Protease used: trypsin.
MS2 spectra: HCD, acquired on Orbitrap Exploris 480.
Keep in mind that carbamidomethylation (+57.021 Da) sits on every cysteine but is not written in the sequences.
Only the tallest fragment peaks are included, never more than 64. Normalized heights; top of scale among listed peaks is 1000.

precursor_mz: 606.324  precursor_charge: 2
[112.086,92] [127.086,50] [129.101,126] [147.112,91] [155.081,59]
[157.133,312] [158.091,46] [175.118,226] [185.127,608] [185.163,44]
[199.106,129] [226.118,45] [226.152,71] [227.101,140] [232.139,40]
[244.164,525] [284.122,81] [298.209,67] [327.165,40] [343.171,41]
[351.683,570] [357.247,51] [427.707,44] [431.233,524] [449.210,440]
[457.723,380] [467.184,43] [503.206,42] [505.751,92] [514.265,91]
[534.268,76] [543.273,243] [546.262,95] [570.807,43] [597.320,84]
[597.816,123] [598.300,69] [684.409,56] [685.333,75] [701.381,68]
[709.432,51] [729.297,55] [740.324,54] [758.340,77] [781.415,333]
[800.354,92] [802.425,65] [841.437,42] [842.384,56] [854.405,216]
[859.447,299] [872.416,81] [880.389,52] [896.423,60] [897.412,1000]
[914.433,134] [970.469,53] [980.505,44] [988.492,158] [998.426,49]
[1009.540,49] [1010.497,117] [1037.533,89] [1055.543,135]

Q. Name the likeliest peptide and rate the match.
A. ALIPDRDAQGR
Conf.: near certain
Other candidates: n/a

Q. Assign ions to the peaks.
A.
* 112.086 = immonium R-NH3
* 157.133 = a2
* 158.091 = y1-NH3
* 175.118 = y1
* 185.127 = b2
* 232.139 = y2
* 298.209 = b3
* 343.171 = y3-NH3
* 351.683 = y6^2
* 431.233 = y4
* 449.210 = y8-NH3^2
* 457.723 = y8^2
* 505.751 = y9-NH3^2
* 514.265 = y9^2
* 546.262 = y5
* 570.807 = y10^2
* 597.320 = prec-H2O^2
* 597.816 = prec-NH3^2
* 685.333 = y6-NH3
* 781.415 = b7
* 800.354 = y7-NH3
* 896.423 = y8-H2O
* 897.412 = y8-NH3
* 914.433 = y8
* 980.505 = b9
* 1009.540 = a10
* 1010.497 = y9-NH3
* 1037.533 = b10
Likely interfering peptide: AGPEGTSQEIPK, 2+, precursor 607.30. Ions: y1 147.112, b3 226.118, y2 244.164, y3 357.247, y6 701.381, y7 802.425, y8 859.447, y9 988.492